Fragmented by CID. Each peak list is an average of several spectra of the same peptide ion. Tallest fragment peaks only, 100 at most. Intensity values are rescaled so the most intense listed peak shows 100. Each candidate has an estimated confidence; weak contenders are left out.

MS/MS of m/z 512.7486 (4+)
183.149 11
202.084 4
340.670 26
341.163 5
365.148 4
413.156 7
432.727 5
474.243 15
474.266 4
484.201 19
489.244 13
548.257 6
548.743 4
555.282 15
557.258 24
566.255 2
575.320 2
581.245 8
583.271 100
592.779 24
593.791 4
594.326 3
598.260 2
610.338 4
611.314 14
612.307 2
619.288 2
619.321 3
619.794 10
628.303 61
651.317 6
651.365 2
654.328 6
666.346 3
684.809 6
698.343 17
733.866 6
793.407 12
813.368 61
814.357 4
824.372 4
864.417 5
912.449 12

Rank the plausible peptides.
* M[Oxidation]QHAVPIAASNVDSHGNQR - confident

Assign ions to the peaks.
b5 at 583.271, y12^2 at 628.303, y7 at 813.368, b6^2 at 340.670, y11^2 at 592.779, y10^2 at 557.258, b4 at 484.201, y6 at 698.343, a5 at 555.282, y4 at 474.243, y5 at 611.314, y14^3 at 489.244, b7 at 793.407, y8 at 912.449, y12-NH3^2 at 619.794, b3 at 413.156, y10-H2O^2 at 548.257, y6-NH3^2 at 341.163, b8^2 at 432.727, b8 at 864.417, internal SN at 202.084, y10-NH3^2 at 548.743, b5-NH3 at 566.255, y5+i at 612.307, y12-H2O^2 at 619.288

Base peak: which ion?
For m/z 583.271, the assignment is b5: the first 5 residues (MQHAV), charge 1+.

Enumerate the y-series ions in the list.
y4, y5, y6, y7, y8, y10, y11, y12 and y14.